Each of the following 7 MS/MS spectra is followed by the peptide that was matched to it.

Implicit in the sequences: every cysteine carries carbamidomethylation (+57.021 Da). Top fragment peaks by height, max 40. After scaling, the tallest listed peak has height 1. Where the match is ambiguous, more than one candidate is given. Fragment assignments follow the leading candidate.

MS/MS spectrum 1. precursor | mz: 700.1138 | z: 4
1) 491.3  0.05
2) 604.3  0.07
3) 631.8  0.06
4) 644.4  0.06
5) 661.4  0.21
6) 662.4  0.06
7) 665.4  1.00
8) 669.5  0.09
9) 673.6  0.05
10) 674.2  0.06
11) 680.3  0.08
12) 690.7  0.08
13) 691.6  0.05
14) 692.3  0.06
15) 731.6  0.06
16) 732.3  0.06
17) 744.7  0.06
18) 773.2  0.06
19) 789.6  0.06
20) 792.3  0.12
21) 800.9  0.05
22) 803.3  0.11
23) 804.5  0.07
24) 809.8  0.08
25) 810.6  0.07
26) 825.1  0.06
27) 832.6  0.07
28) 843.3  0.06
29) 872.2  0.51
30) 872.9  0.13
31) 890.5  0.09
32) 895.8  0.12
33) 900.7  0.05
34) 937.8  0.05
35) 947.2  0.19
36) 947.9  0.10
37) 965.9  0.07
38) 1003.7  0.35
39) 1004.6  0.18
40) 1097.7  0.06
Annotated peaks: 491.3: y4; 604.3: y5; 661.4: y6; 792.3: y7; 809.8: y21^3+; 872.2: y23^3+; 895.8: y24^3+; 825.1: b15^2+; 890.5: b16^2+; 947.2: b17^2+; 1003.7: b18^2+; 669.5: b18^3+; 1097.7: b20^2+; 662.4: y6 M+1
Suggested sequence: IASVIARDEGWLAEHMLIMGLTNEK (prob. 0.99)
Monoisotopic mass: 2796.4303 Da
Mass error: -1.5 ppm
Matched intensity: 42%
Bond coverage: 10 of 24
Order not fixed by the main ion series: S3-V4, I5-H15, T22-K25

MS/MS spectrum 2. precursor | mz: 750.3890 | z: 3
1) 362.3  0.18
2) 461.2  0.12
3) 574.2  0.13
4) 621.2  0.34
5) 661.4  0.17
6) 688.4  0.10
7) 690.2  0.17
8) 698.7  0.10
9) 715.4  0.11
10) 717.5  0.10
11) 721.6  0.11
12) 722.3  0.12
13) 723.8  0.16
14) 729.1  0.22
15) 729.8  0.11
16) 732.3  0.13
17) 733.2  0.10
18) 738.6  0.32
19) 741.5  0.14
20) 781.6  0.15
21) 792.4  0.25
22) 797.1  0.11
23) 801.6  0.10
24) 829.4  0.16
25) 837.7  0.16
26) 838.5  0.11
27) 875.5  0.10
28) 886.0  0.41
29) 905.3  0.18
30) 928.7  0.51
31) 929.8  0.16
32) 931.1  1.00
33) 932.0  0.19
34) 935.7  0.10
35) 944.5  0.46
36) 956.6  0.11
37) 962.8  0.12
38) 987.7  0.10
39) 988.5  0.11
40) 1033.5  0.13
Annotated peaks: 362.3: y3; 461.2: y4; 574.2: y5; 661.4: y6; 792.4: y7; 905.3: y8; 1033.5: y9; 781.6: y14^2+; 688.4: b6; 944.5: b17^2+; 886.0: b16-H2O^2+; 935.7: b17-H2O^2+
Suggested sequence: EVMNTLGQTEIQIMSIVSQK (prob. 0.90)
Monoisotopic mass: 2248.1443 Da
Mass error: +0.4 ppm
Matched intensity: 31%
Bond coverage: 8 of 19
Order not fixed by the main ion series: E1-L6, G7-I11, S18-K20

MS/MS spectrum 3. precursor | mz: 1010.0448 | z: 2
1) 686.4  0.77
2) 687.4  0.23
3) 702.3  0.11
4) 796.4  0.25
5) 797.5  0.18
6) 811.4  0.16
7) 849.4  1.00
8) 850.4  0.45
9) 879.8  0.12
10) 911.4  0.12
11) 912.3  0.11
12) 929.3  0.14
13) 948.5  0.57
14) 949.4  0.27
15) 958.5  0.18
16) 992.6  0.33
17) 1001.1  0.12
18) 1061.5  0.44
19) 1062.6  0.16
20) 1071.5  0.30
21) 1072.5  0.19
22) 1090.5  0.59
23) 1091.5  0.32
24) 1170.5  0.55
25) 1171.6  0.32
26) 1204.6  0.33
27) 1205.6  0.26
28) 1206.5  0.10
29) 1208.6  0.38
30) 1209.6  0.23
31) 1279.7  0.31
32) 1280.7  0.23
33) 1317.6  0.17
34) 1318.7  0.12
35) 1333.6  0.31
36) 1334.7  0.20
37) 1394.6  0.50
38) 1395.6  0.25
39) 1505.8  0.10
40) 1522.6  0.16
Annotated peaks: 686.4: y6; 849.4: y7; 948.5: y8; 1061.5: y9; 1208.6: y10; 1279.7: y11; 911.4: y17^2+; 811.4: b9; 958.5: b10; 1071.5: b11; 1170.5: b12; 1333.6: b13; 1001.1: prec-H2O^2+; 687.4: y6 M+1; 850.4: y7 M+1; 949.4: y8 M+1; 1062.6: y9 M+1; 1072.5: b11 M+1; 1171.6: b12 M+1; 1209.6: y10 M+1; 1280.7: y11 M+1; 1334.7: b13 M+1
Suggested sequence: VVDQGAGLAFIVYPDVVTR (prob. 0.90)
Monoisotopic mass: 2018.0837 Da
Mass error: -4.3 ppm
Matched intensity: 64%
Bond coverage: 7 of 18
Order not fixed by the main ion series: D3-L8, P14-R19

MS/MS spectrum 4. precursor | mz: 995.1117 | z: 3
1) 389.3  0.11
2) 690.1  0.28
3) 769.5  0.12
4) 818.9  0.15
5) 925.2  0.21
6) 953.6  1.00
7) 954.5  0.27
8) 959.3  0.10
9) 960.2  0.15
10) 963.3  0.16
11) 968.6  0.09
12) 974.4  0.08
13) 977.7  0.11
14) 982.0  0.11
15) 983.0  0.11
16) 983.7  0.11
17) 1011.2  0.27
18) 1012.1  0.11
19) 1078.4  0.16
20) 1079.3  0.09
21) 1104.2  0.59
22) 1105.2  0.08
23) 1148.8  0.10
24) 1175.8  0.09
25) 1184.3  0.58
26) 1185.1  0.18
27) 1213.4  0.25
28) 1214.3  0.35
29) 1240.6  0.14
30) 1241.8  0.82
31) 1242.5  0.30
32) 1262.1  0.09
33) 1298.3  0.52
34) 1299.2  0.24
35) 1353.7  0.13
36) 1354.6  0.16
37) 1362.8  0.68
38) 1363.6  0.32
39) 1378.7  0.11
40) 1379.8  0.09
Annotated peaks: 769.5: y7; 1378.7: y12; 690.1: y12^2+; 818.9: y14^2+; 925.2: y16^2+; 953.6: y17^2+; 1011.2: y18^2+; 1104.2: y19^2+; 1184.3: y20^2+; 1241.8: y21^2+; 1298.3: y22^2+; 1362.8: y23^2+; 963.3: b7; 1078.4: b8; 1353.7: y23-H2O^2+; 389.3: b3 or b6^2+; 1079.3: b8 M+1; 1379.8: y12 M+1
Suggested sequence: CVELDCWDGPDEEPVIYHGYTLTSK (prob. 0.90)
Monoisotopic mass: 2982.3052 Da
Mass error: +2.7 ppm
Matched intensity: 63%
Bond coverage: 11 of 24
Order not fixed by the main ion series: C1-V2, P10-D11, P14-H18, G19-K25

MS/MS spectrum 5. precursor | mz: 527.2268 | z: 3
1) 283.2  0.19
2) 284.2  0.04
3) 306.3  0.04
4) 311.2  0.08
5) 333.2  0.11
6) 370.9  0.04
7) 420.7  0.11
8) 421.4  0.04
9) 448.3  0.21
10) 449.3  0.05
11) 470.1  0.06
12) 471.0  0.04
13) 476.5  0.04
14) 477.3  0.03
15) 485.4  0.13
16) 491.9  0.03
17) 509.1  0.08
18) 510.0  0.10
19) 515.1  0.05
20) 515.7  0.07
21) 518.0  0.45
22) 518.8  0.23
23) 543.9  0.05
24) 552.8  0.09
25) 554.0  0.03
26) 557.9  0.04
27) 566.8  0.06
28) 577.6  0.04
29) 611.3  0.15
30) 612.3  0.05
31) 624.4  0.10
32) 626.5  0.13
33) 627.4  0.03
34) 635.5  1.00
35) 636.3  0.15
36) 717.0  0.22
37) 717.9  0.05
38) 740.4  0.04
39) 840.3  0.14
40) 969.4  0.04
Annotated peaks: 333.2: y3; 448.3: y4; 611.3: y5; 306.3: y5^2+; 740.4: y6; 370.9: y6^2+; 635.5: y11^2+; 717.0: y12^2+; 311.2: b2; 840.3: b7; 420.7: b7^2+; 969.4: b8; 485.4: b8^2+; 566.8: b9^2+; 624.4: b10^2+; 626.5: y11-H2O^2+; 283.2: a2; 449.3: y4 M+1; 612.3: y5 M+1
Suggested sequence: FYDKNGDEYDGTR (prob. 0.99)
Monoisotopic mass: 1578.6587 Da
Mass error: -0.1 ppm
Matched intensity: 62%
Bond coverage: 6 of 12
Order not fixed by the main ion series: D3-D7, G11-R13

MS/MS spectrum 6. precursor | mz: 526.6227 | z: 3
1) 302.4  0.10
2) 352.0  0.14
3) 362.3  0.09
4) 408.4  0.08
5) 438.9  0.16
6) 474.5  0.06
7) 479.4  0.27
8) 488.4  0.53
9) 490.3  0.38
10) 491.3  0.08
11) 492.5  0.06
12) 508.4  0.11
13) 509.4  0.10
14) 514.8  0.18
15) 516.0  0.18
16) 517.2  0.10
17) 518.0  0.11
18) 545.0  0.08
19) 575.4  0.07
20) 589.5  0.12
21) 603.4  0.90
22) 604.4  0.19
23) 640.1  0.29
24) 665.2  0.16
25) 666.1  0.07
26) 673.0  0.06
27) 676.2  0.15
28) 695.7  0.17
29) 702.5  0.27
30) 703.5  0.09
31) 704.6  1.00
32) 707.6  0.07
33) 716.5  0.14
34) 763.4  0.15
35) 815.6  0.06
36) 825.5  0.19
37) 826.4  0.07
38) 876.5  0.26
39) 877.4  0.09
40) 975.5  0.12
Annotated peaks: 362.3: y3; 490.3: y4; 603.4: y5; 302.4: y5^2+; 702.5: y6; 352.0: y6^2+; 815.6: y7; 408.4: y7^2+; 589.5: y10^2+; 640.1: y11^2+; 704.6: y12^2+; 763.4: b7; 876.5: b8; 438.9: b8^2+; 975.5: b9; 488.4: b9^2+; 545.0: b10^2+; 673.0: b12^2+; 716.5: b13^2+; 479.4: b9-H2O^2+; 707.6: b13-H2O^2+; 491.3: y4 M+1; 604.4: y5 M+1; 703.5: y6 M+1; 877.4: b8 M+1
Suggested sequence: GIETFSQLVLQQSK (prob. 0.99)
Monoisotopic mass: 1576.8461 Da
Mass error: +0.1 ppm
Matched intensity: 76%
Bond coverage: 10 of 13
Order not fixed by the main ion series: G1-I2, F5-Q7

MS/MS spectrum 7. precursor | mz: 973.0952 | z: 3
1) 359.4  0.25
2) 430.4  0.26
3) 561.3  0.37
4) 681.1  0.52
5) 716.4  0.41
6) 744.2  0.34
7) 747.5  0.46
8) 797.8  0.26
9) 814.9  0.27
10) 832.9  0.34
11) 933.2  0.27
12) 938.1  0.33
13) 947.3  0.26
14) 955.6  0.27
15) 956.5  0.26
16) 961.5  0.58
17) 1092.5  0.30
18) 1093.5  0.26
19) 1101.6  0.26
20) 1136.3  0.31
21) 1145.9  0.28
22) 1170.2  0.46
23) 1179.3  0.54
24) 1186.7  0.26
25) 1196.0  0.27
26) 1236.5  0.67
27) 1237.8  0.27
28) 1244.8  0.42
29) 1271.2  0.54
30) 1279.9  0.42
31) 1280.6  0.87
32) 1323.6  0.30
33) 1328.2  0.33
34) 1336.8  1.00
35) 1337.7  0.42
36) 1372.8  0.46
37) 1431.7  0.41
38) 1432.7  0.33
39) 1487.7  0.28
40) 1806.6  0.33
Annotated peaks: 359.4: y3; 430.4: y4; 561.3: y5; 747.5: y6; 1092.5: y9; 1236.5: y11; 1323.6: y12; 744.2: y13^2+; 814.9: y15^2+; 1101.6: y20^2+; 1196.0: y22^2+; 681.1: b13^2+; 1431.7: b14; 797.8: b15^2+; 1179.3: b22^2+; 1244.8: b23^2+; 1336.8: b25^2+; 1186.7: y22-H2O^2+; 1170.2: b22-H2O^2+; 1271.2: b24-H2O^2+; 716.4: b7 or b14^2+; 1093.5: y9 M+1; 1432.7: b14 M+1
Suggested sequence: IVEADTSDDQTNAAYSGSDETWMALAR (prob. 0.90)
Monoisotopic mass: 2916.2720 Da
Mass error: -2.8 ppm
Matched intensity: 59%
Bond coverage: 13 of 26
Order not fixed by the main ion series: I1-D5, T6-S7, D8-N12, G17-S18, D19-T21, A26-R27

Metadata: Sampled organism(s): Magallana gigas. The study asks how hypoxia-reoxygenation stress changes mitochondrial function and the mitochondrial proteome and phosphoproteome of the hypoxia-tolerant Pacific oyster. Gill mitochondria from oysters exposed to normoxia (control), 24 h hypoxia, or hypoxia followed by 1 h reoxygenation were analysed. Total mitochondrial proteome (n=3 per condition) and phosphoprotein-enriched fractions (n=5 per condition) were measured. The protease here was trypsin. Fragment m/z values are accurate only to about 0.5.